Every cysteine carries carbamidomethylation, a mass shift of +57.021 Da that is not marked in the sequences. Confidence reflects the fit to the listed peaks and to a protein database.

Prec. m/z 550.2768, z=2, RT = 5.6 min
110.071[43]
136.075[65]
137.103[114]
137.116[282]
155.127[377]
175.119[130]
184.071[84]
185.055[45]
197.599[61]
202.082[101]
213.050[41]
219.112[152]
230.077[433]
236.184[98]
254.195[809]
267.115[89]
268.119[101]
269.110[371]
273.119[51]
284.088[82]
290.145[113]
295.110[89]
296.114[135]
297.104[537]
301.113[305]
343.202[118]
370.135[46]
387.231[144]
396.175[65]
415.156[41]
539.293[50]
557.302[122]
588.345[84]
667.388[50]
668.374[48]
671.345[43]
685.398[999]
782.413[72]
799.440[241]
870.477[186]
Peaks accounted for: a2 202.082; b2-NH3 213.050; b2 230.077; a3 273.119; b3-NH3 284.088; b3 301.113; y6++ 343.202; b4 415.156; int PGIRD 539.293; y5 588.345; y6-H2O 667.388; y6-NH3 668.374; y6 685.398; y7-NH3 782.413; y7 799.440; y8 870.477
Call: NDANPGIRDK
Confidence: highly likely, 90%
Runners-up: none in contention
PTMs: none; Error: -2.5 ppm; Explained intensity: 41%; Bond coverage: 4 of 9; Organism: Homo sapiens; Neutral mass: 1098.539 Da

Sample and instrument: Organism of origin: Homo sapiens. Sample details: strain: HEK293; material: cells; extract: total proteome; method: SILAC labelling; fraction: 06. The digestion used trypsin. Fragmentation method: HCD.